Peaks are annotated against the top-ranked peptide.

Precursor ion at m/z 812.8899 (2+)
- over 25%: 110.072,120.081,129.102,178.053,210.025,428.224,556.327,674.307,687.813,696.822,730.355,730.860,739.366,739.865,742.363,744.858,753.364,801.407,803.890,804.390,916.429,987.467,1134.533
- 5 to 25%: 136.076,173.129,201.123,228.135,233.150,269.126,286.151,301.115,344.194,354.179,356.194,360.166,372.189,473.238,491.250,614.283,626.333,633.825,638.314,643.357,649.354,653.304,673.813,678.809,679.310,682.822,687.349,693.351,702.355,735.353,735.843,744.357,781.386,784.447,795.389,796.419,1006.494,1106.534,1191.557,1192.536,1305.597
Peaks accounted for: 233.150 [y2], 491.250 [y6], 638.314 [y7], 286.151 [b2], 428.224 [b4], 556.327 [b5], 801.407 [b7], 916.429 [b8], 987.467 [b9], 1134.533 [b10], 1191.557 [b11], 1305.597 [b13], 653.304 [b13 2+], 696.822 [b14 2+], 753.364 [b15 2+], 473.238 [y6-H2O], 739.366 [y15-H2O 2+], 739.865 [y15-NH3 2+], 269.126 [b2-NH3], 687.813 [b14-H2O 2+], 744.357 [b15-H2O 2+], 744.858 [b15-NH3 2+], 1106.534 [a10], 803.890 [prec-H2O 2+], 173.129 [int. SL-CO], 201.123 [int. SL], 301.115 [int. NDA], 120.081 [imm(F)], 804.390 [prec-H2O 2+ isotope]
Best match: ERAAKMNDAFGGGSLT
Est. probability: 0.99
Mods: none
Mass error: -1.4 ppm
Matched intensity: 51%
Backbone bonds with an ion: 11 of 15
Organism: Homo sapiens
Cleavage: one end was not made by the enzyme
Order not shown by the fragments: E1-R2, M6-N7

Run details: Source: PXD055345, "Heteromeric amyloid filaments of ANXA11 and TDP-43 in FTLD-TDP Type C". organism=Homo sapiens. The sample: material: prefrontal cortex, sarkosyl-insoluble filament extract; clinical group: FTLD-TDP type C; extract: sarkosyl-insoluble, chymotrypsin digest; fraction: 2. Proteolysis was carried out with chymotrypsin. Fragment spectra were generated by HCD and measured on Q Exactive Plus.